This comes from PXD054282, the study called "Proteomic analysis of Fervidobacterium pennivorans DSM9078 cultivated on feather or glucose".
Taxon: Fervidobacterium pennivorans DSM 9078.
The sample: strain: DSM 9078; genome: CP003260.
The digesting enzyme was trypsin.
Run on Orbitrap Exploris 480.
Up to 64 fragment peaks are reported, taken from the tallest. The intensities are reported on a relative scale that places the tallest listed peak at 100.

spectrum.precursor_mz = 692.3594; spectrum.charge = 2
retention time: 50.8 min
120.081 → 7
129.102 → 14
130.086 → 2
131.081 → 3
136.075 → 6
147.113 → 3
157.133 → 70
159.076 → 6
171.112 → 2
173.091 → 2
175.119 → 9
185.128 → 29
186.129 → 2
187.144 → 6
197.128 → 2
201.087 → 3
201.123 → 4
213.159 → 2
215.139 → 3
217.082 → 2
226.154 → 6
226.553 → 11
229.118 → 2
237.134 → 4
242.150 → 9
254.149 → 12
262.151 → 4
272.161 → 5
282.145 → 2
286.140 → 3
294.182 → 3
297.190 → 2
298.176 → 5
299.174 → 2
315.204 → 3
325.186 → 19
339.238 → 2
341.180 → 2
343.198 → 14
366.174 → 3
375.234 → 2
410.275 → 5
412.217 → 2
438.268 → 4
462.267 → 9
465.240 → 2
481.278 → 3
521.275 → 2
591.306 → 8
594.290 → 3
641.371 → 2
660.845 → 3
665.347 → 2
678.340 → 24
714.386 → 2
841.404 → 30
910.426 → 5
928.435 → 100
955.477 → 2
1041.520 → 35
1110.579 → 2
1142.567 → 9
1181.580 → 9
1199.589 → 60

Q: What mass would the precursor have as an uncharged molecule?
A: 1382.704 Da, obtained as 2 × (m/z − 1.00728).

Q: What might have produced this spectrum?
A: AIGTISYSESISR (prob. 99%)

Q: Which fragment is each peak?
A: {"131.081": "GT-CO internal", "136.075": "imm(Y)", "157.133": "a2", "159.076": "GT internal", "171.112": "IG internal", "175.119": "y1", "185.128": "b2", "186.129": "b2 M+1", "187.144": "TI-CO internal", "197.128": "TI-H2O internal", "201.123": "IS internal", "215.139": "TI internal", "217.082": "SE internal", "242.150": "b3", "254.149": "IGT-H2O internal", "262.151": "y2", "272.161": "IGT internal", "315.204": "a4", "325.186": "b4-H2O", "343.198": "b4", "375.234": "y3", "438.268": "b5-H2O", "462.267": "y4", "591.306": "y5", "678.340": "y6", "841.404": "y7", "910.426": "y8-H2O", "928.435": "y8", "1041.520": "y9", "1142.567": "y10", "1181.580": "y11-H2O", "1199.589": "y11"}